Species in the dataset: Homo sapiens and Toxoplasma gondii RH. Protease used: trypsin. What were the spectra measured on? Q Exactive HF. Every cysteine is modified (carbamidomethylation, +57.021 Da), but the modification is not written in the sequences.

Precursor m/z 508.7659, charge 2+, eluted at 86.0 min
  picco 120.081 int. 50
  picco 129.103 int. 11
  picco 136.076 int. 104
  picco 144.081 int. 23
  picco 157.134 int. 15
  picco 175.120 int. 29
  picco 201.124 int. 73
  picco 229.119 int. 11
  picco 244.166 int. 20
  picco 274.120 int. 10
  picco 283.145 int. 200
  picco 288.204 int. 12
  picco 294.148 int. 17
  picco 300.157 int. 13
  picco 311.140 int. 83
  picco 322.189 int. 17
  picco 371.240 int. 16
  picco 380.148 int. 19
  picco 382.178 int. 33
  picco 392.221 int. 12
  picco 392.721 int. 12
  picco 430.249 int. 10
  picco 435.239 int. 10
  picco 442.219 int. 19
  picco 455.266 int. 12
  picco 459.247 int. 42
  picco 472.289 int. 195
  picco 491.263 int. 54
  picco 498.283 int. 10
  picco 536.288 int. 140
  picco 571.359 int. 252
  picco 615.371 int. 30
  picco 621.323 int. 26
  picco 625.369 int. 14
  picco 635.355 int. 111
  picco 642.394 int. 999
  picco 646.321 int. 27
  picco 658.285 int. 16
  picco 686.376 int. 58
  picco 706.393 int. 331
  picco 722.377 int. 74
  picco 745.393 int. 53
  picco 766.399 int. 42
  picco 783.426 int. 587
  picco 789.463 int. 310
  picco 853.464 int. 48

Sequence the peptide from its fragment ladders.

Precursor neutral mass is 1015.517 Da (m/z 508.7659, charge state 2+).

y fragments, read from the C-terminus, starting with one water and one proton (19.018):
y1 175.120: +156.102 = R
y3 435.239: +260.119 = perhaps L/I + M(+15.99), or P + Y (order unknown)
y4 536.288: +101.049 = T
y5 635.355: +99.067 = V
y6 706.393: +71.038 = A
y7 853.464: +147.071 = F
Delta mass, final y ion to intact peptide (MH+): 163.06 = Y

b series read N-terminus first; origin at a proton (1.007):
b2 311.140: +310.133 = perhaps F + Y (order unknown)
b3 382.178: +71.038 = A

Combined: YFAVT<260.119>R. These steps give only the mass of each gap.

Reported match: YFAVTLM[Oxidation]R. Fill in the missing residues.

260.119 Da is LM[Oxidation], whose residues add up to 260.119.
The whole peptide comes to 1015.516 Da, against 1015.517 measured.

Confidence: almost certain, 99%
Ions assigned:
mz,ion
120.081,immonium F
136.076,immonium Y
175.120,y(1)
283.145,a(2)
311.140,b(2)
371.240,y(3)-CH4SO
382.178,b(3)
435.239,y(3)
472.289,y(4)-CH4SO
536.288,y(4)
571.359,y(5)-CH4SO
635.355,y(5)
642.394,y(6)-CH4SO
706.393,y(6)
789.463,y(7)-CH4SO
853.464,y(7)